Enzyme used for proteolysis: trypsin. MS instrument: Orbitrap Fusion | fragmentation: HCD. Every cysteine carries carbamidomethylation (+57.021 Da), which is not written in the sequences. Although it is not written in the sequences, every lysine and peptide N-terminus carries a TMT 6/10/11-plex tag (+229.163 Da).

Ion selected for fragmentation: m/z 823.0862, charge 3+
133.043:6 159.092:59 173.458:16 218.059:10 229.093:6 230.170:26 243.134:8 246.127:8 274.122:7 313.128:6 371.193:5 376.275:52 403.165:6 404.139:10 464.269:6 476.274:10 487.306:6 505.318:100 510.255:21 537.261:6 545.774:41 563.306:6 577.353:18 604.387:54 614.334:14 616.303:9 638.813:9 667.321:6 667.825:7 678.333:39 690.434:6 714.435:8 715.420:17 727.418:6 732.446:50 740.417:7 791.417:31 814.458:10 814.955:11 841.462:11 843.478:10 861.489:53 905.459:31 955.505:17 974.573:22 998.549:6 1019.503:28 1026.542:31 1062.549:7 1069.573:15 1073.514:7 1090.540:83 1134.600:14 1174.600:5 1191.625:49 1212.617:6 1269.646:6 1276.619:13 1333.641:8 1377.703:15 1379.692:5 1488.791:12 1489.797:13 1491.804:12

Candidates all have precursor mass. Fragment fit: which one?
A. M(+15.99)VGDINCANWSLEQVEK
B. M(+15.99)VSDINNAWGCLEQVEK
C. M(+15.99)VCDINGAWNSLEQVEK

Option B.

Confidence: very high
Matched peaks:
imm(C(cam)): 133.04
imm(W): 159.09
internal-GC: 218.06
internal-NN: 229.09
intact tag: 230.17
internal-LE: 243.13
internal-CL-CO: 246.13
internal-CL: 274.12
internal-LEQ: 371.19
y(1): 376.28
internal-CLE: 403.17
internal-WGC: 404.14
b(2): 476.27
y(2)-H2O: 487.31
y(2): 505.32
b(3): 563.31
y(3): 604.39
b(4)-CH4SO: 614.33
b(4): 678.33
y(4)-H2O: 714.44
y(4)-NH3: 715.42
b(5)-CH4SO: 727.42
y(4): 732.45
b(5): 791.42
b(6)-CH4SO: 841.46
y(5)-H2O: 843.48
y(5): 861.49
b(6): 905.46
b(7)-CH4SO: 955.51
y(6): 974.57
b(7): 1019.50
b(8)-CH4SO: 1026.54
a(8): 1062.55
b(8)-NH3: 1073.51
b(8): 1090.54
y(7): 1134.60
y(8)-NH3: 1174.60
y(8): 1191.63
b(9)-CH4SO: 1212.62
b(10)-CH4SO: 1269.65
b(9): 1276.62
b(10): 1333.64
y(9): 1377.70
Apparently also in the isolation window: SFLYSELSNK (2+, m/z 823.46): b(2) 464.27, b(3) 577.35, y(4) 690.43, b(4) 740.42, b(7) 1069.57